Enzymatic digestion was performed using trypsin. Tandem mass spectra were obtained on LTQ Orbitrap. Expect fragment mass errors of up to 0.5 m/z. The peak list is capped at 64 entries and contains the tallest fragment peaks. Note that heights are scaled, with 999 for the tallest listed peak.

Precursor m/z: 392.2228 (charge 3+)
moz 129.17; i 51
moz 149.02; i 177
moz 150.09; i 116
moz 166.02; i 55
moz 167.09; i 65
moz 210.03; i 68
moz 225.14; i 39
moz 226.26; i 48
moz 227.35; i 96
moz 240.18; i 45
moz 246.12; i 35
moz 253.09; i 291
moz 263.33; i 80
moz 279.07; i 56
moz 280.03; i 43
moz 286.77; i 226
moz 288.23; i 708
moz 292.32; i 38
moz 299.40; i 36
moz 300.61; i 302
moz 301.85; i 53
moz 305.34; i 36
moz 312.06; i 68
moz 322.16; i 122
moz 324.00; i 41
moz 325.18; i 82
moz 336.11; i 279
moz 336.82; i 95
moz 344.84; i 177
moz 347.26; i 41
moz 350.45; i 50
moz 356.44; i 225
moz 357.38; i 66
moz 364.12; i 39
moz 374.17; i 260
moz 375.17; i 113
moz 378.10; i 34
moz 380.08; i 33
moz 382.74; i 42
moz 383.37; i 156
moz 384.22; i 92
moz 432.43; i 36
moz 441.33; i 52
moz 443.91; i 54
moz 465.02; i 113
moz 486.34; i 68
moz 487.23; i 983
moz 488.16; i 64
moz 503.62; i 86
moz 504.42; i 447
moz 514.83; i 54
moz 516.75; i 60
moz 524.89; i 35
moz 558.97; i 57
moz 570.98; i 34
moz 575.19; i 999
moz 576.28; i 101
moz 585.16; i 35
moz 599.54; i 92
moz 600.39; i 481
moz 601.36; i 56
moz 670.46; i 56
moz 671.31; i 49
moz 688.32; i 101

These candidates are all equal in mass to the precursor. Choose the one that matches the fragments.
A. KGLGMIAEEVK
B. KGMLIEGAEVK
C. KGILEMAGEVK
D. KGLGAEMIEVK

A, KGLGMIAEEVK.

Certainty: 0.99
Peak assignments: 246.12 (y2) | 504.42 (y4) | 575.19 (y5) | 288.23 (y5++) | 688.32 (y6) | 344.84 (y6++) | 487.23 (b5) | 600.39 (b6) | 300.61 (b6++) | 465.02 (b9++) | 488.16 (b5 iso1) | 576.28 (y5 iso1) | 601.36 (b6 iso1)